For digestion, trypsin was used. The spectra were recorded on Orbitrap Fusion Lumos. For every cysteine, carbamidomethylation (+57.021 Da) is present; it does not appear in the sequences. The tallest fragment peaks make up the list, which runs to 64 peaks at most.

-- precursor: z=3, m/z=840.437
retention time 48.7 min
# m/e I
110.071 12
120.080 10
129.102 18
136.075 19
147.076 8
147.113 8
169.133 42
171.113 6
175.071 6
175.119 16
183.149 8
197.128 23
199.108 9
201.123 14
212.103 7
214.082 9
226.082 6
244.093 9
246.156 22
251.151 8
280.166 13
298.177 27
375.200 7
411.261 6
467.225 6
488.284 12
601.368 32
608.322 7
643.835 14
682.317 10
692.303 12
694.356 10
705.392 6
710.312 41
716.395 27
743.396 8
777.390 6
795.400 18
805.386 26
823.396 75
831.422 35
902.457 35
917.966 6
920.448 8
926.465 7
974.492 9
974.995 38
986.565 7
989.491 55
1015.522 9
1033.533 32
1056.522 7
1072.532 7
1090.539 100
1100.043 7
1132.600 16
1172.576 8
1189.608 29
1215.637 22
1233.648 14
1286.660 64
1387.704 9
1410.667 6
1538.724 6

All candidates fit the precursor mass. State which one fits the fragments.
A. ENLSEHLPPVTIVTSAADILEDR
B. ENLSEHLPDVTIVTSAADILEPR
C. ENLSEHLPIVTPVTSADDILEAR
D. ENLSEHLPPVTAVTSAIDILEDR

Answer: C
The b and y ion matches total 10 for A, 5 for B, 22 for C and 8 for D.

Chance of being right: 0.99
Identified fragments: 1090.539 y10, 823.396 b7, 1286.660 y12, 989.491 y9, 169.133 PV-28 internal, 710.312 b6, 831.422 y7, 902.457 y8, 1033.533 b9, 601.368 y5, 1189.608 y11, 716.395 y6, 298.177 VTP internal, 805.386 b7-18, 197.128 PV internal, 1215.637 b11-18, 246.156 y2, 795.400 a7, 1132.600 b10, 175.119 y1, 201.123 LS internal, 1233.648 b11, 643.835 y12^2, 280.166 VTP-18 internal, 110.071 imm(H), 692.303 b6-18, 488.284 y4, 682.317 a6, 694.356 y13^2, 1015.522 b9-18, 1387.704 y13, 199.108 TP internal, 244.093 b2, 251.151 HL internal, 920.448 b8, 1172.576 y11-17, 1072.532 y10-18, 608.322 b11-18^2, 375.200 y3, 226.082 b2-18, 467.225 LSEH internal, 171.113 TP-28 internal, 411.261 PIVT internal